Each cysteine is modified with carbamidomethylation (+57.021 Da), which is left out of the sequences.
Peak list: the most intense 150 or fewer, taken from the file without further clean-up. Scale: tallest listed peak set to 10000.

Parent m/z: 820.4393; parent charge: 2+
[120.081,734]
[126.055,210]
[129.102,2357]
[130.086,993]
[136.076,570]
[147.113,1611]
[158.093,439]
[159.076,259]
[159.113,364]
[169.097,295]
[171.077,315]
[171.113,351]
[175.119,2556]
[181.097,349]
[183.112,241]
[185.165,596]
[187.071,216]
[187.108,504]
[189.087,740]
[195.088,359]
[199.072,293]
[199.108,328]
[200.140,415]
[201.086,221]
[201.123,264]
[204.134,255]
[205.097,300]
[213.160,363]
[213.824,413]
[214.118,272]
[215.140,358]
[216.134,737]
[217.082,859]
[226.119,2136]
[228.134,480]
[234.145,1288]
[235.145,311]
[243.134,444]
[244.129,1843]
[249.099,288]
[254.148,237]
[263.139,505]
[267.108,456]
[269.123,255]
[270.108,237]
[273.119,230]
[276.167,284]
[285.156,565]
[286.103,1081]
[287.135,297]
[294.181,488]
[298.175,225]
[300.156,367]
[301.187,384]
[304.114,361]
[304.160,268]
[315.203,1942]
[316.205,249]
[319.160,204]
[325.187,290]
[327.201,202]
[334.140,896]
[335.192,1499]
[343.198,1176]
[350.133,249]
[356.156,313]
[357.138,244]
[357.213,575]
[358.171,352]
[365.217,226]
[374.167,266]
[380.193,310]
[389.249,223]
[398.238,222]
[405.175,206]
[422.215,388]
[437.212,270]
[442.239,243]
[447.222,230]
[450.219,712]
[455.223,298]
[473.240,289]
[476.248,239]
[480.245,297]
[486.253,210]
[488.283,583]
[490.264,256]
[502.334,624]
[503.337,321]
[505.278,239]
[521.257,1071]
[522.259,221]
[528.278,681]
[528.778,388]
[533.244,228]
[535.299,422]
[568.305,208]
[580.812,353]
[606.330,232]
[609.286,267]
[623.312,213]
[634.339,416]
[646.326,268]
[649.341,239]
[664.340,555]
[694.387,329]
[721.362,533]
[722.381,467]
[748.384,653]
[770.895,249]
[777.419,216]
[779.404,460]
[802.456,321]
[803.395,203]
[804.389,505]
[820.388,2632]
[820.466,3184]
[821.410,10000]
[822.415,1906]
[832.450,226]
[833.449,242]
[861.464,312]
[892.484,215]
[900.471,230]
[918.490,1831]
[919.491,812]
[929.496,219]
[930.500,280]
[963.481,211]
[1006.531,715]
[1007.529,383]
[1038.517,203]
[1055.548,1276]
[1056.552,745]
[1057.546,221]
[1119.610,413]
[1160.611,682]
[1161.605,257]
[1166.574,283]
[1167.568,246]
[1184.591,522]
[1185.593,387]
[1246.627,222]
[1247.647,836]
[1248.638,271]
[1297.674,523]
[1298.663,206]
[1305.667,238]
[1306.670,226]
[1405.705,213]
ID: VSGVIEHGLNIADTSK
Chance of being right: 99%
Formula: C70H118N20O25
Precursor mass error: +3.9 ppm
Organism: Staphylococcus aureus
Neutral mass: 1638.864 Da
Order taken from the database: none
Explained peaks: 129.10 y(1)-H2O; 226.12 b(3)-H2O; 315.20 a(4); 244.13 b(3); 918.49 y(9); 147.11 y(1); 335.19 y(3); 234.15 y(2); 1055.55 y(10); 343.20 b(4); 286.10 internal-DTS-H2O; 521.26 y(5); 130.09 y(1)-NH3; 919.49 y(9) iso1; 1056.55 y(10) iso1; 216.13 a(3); 1006.53 b(10); 450.22 y(4); 528.28 y(10)++; 748.38 y(7); 357.21 internal-SGVI; 285.16 internal-GLN; 1297.67 y(12); 1184.59 y(11); 187.11 b(2); 722.38 b(7); 779.40 b(8); 634.34 y(6); 1119.61 b(11); 422.22 internal-HGLN; 528.78 y(10)++ iso1; 1185.59 y(11) iso1; 1007.53 b(10) iso1; 300.16 internal-IAD; 159.11 a(2); 304.11 internal-DTS; 694.39 a(7); 861.46 y(8); 235.15 y(2) iso1; 380.19 internal-IEH; 169.10 b(2)-H2O; 325.19 b(4)-H2O; 1166.57 y(11)-H2O; 437.21 internal-IEHG; 316.21 a(4) iso1; 770.90 y(15)++; 1167.57 y(11)-H2O iso1; 649.34 y(12)++; 900.47 y(9)-H2O; 398.24 internal-GLNI; 522.26 y(5) iso1; 892.48 b(9); 1038.52 y(10)-NH3

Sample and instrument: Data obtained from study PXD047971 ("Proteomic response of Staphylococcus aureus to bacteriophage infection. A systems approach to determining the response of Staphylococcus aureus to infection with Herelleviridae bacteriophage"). Material from Staphylococcus aureus was analysed. The sample: strain: SA191REV (sequence type 239); material: cells; medium: LB. The peptides result from digestion with trypsin. Instrument for these spectra: Q Exactive HF.